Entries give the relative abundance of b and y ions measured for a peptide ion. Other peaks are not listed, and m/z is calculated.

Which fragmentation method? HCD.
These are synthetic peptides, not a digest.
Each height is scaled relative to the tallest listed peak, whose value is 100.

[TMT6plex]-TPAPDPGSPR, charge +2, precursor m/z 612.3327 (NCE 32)
    272.172 (1%) y2
    331.218 (18%) b1
    499.308 (3%) b3
    513.278 (100%) y5
    711.387 (69%) b5
    893.448 (11%) y9
    952.494 (2%) b8

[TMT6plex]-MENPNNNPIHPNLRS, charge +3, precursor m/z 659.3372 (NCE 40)
    106.050 (2%) y1
    262.151 (4%) y2
    293.669 (3%) y5^2+
    361.211 (16%) b1
    362.198 (11%) y6^2+
    375.235 (4%) y3
    467.267 (4%) y8^2+
    489.278 (7%) y4
    490.253 (31%) b2
    581.310 (5%) y10^2+
    586.331 (84%) y5
    604.296 (100%) b3
    701.349 (5%) b4
    723.390 (42%) y6
    815.392 (15%) b5
    836.474 (9%) y7
    929.435 (12%) b6
    933.526 (22%) y8
    1043.478 (14%) b7
    1047.569 (3%) y9
    1161.612 (3%) y10

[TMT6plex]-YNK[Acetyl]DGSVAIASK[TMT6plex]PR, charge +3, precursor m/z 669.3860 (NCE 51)
    175.119 (73%) y1
    272.172 (95%) y2
    339.195 (39%) b3^2+
    393.234 (96%) b1
    396.708 (10%) b4^2+
    486.314 (5%) y7^2+
    507.276 (100%) b2
    629.430 (14%) y3
    677.382 (36%) b3
    716.462 (12%) y4
    787.499 (28%) y5
    792.409 (80%) b4
    849.430 (33%) b5
    900.583 (14%) y6
    936.462 (32%) b6
    971.620 (22%) y7
    1035.531 (8%) b7
    1070.688 (5%) y8
    1106.568 (5%) b8
    1214.742 (5%) y10

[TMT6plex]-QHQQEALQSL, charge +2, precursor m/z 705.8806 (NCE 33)
    132.102 (4%) y1
    219.134 (4%) y2
    347.193 (4%) y3
    358.229 (3%) b1
    440.727 (43%) b5^2+
    476.246 (100%) b6^2+
    495.288 (10%) b2
    532.788 (22%) b7^2+
    596.817 (13%) b8^2+
    623.346 (10%) b3
    640.333 (3%) b9^2+
    751.405 (5%) b4
    880.447 (9%) b5
    951.485 (13%) b6
    1064.569 (12%) b7
    1192.627 (1%) b8

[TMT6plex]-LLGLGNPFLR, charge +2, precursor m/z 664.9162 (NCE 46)
    175.119 (94%) y1
    288.203 (12%) y2
    343.254 (85%) b1
    435.271 (4%) y3
    437.251 (1%) y8^2+
    456.338 (37%) b2
    513.360 (73%) b3
    532.324 (37%) y4
    626.444 (38%) b4
    646.367 (5%) y5
    683.465 (66%) b5
    703.389 (11%) y6
    797.508 (100%) b6
    816.473 (5%) y7
    873.494 (22%) y8
    894.561 (3%) b7
    986.578 (23%) y9
    1041.629 (1%) b8